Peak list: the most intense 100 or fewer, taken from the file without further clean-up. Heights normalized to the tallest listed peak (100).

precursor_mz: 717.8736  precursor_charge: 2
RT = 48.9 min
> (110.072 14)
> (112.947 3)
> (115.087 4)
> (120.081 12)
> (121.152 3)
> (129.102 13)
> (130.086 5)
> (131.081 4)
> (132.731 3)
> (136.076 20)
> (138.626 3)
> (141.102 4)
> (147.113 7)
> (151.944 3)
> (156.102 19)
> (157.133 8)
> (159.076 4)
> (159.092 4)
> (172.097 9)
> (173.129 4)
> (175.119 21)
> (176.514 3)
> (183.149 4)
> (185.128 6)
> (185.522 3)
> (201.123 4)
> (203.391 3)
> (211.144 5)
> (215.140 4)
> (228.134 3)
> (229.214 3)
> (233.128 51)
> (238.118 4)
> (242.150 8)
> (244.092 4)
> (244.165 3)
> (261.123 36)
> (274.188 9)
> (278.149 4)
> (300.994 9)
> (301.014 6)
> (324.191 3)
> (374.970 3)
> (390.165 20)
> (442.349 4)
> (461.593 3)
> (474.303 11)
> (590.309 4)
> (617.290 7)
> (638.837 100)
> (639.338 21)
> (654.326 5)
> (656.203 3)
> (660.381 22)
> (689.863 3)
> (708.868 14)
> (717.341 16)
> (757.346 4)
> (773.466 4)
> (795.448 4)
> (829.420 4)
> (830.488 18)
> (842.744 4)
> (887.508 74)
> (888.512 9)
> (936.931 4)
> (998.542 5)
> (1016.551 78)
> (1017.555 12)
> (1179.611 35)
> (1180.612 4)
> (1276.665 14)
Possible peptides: {"GTPYEGGLWK(lac)VR": "90%"}
Formula: C66H99N17O19 | Matched intensity: 72% | Backbone bonds with an ion: 10 of 11 | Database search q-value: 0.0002 | Residues the ladder does not order: G1-T2
Fragment assignments:
mz,ion
131.081,a2
136.076,imm. Y
159.076,b2
159.092,imm. W
175.119,y1
228.134,a3
233.128,int(PY-CO)
238.118,b3-H2O
244.092,int(EGG)
261.123,int(PY)
274.188,y2
390.165,int(PYE)
474.303,y3
590.309,y9++
617.290,int(PYEGGL)
638.837,y10++
639.338,y10++ M+1
660.381,y4
708.868,parent-H2O++
757.346,b8-H2O
773.466,y5
830.488,y6
887.508,y7
888.512,y7 M+1
998.542,y8-H2O
1016.551,y8
1017.555,y8 M+1
1179.611,y9
1180.612,y9 M+1
1276.665,y10

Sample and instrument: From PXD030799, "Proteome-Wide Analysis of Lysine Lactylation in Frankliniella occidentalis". Taxonomy: Frankliniella sp. BIOUG14947-G11. Survey of lysine lactylation across the proteome of the western flower thrips, a vector of plant viruses. Whole thrips proteins were digested and lactylated peptides were enriched with an anti-lactyllysine antibody; there are no experimental groups. Whole thrips ground in liquid nitrogen, urea lysis, TCA precipitation, trypsin digestion, anti-L-lactyllysine antibody immunoaffinity enrichment; nanoLC reversed-phase C18, 60 min gradient, Orbitrap data-dependent MS/MS (HCD). Recorded for this sample: material: whole insect; extract: anti-lactyllysine immunoaffinity enrichment. The peptides come from proteins digested with trypsin. Fragment spectra were generated by HCD and measured on Q Exactive HF.